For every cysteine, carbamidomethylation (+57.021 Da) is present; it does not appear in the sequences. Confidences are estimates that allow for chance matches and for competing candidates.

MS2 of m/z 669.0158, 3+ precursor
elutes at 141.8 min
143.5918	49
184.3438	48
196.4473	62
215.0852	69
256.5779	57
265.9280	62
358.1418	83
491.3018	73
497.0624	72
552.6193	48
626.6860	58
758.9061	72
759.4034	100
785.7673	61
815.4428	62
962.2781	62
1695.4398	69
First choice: [+42.0106]-TMTLAYWDIRGLAQPAR (prob. 60%)
Measured neutral mass: 2004.026 Da
Peaks accounted for: b3-H2O 358.1418, y9++ 491.3018, y13++ 758.9061, y13++ M+1 759.4034, y14++ 815.4428

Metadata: Sampled organism(s): Sparus aurata. Experimental condition: material: skin mucus; treatment: hypoxia. Proteins were proteolysed with trypsin. Instrument: Q Exactive.